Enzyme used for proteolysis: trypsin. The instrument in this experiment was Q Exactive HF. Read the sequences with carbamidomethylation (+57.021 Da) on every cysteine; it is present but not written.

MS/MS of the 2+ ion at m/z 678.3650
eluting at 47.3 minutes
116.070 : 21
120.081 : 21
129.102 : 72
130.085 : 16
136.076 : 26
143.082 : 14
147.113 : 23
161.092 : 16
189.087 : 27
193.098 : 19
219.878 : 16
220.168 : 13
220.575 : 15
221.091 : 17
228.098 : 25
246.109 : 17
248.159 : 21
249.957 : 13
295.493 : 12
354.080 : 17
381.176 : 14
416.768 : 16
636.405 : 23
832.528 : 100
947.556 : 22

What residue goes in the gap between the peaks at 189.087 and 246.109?
The match is glycine (G): gap 57.022, residue mass 57.021.

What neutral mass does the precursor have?
1354.715 Da, found by subtracting 1.00728 from the m/z and multiplying the difference by 2.

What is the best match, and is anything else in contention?
STGYDPVKLFTK
Estimated confidence: 99%

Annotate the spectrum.
120.081 = imm(F), 129.102 = y1-H2O, 130.085 = y1-NH3, 136.076 = imm(Y), 147.113 = y1, 161.092 = a2, 189.087 = b2, 193.098 = internal-GY-CO, 221.091 = internal-GY, 228.098 = b3-H2O, 246.109 = b3, 248.159 = y2, 416.768 = y7^2, 636.405 = y5, 832.528 = y7, 947.556 = y8

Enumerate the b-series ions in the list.
b2 and b3.

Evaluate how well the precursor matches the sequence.
Calculation gives m/z 678.3639, hence an error of +1.6 ppm.

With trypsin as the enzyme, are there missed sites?
1, located after K8.